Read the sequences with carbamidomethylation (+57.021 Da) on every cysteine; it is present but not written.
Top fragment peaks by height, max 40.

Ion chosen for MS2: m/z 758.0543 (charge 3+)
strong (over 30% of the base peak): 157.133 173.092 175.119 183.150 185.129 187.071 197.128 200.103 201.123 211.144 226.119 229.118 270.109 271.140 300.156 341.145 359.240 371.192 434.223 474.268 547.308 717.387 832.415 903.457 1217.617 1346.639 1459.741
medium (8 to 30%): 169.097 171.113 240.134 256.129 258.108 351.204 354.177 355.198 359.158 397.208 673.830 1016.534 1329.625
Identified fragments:
175.119,y1
359.240,y3
717.387,y6
903.457,y8
474.268,y4
1217.617,y11
173.092,internal-AT
229.118,internal-LD
1459.741,y13
200.103,internal-AQ
157.133,internal-AL-CO
300.156,internal-ALD
371.192,b4
832.415,y7
185.129,internal-AL
201.123,internal-LD-CO
187.071,internal-DA
271.140,internal-AAQ
1016.534,y9
1329.625,y12-NH3
359.158,internal-DKD
673.830,y12++
Leading candidate: AALDATAAQLESNIADKDDALR [98%]
Modifications: none
Precursor error: +3.0 ppm
Bond coverage: 11 of 21
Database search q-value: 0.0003
Source protein: Tektin (CHLREDRAFT_24358, A8J8F6)
Location: 386-407
Neutral mass: 2271.141 Da
Cleavage: one end was not made by the enzyme

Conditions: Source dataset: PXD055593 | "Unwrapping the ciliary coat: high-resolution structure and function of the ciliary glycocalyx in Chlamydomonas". Sample source (organism): Chlamydomonas reinhardtii. The sample: strain: M32; genotype: wild type; material: isolated cilia. The digestion used trypsin. Instrument: Q Exactive HF, HCD.